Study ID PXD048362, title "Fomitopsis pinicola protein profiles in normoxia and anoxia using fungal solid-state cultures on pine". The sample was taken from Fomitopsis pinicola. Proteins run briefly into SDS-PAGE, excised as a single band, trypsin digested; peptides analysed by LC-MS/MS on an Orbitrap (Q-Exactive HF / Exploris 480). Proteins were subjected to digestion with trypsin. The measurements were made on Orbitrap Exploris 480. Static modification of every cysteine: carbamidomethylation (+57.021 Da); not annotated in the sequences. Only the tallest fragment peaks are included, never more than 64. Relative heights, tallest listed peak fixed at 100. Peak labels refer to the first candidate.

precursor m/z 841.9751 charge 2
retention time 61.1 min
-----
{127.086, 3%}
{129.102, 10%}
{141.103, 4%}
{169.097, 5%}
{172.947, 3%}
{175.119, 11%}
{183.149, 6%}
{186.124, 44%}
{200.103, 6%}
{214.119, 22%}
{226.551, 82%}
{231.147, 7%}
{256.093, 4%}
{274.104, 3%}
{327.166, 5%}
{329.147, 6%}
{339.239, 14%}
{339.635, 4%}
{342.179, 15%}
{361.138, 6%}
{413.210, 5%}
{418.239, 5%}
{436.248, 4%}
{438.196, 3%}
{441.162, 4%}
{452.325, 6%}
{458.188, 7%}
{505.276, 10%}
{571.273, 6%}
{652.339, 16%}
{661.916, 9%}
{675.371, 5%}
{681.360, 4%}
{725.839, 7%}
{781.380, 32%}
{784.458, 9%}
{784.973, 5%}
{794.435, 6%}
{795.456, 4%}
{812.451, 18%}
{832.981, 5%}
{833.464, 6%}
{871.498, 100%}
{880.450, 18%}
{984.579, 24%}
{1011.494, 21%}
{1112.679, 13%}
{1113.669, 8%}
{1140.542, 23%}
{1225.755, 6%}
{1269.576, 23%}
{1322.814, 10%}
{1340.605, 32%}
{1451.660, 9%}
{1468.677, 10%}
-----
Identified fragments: [(175.119, "y1"), (675.371, "y7"), (871.498, "y9"), (436.248, "y9^2"), (984.579, "y10"), (1112.679, "y11"), (1225.755, "y12"), (1322.814, "y13"), (661.916, "y13^2"), (784.458, "y16^2"), (274.104, "b3"), (361.138, "b4"), (458.188, "b5"), (571.273, "b6"), (812.451, "b8"), (256.093, "b3-H2O"), (681.360, "b7-H2O"), (794.435, "b8-H2O"), (832.981, "prec-H2O^2"), (833.464, "prec-NH3^2"), (339.239, "internal PIK"), (452.325, "internal PIKI")]
Putative peptide: DTGSPIKIPVGTATLGR
Probability: 99%
Monoisotopic mass: 1681.9363 Da | Precursor mass error: -0.4 ppm | Neutral mass: 1681.936 Da | Termini: one end was not made by the enzyme | Residues whose order the peaks leave open: T2-G3, P9-V10, G11-G16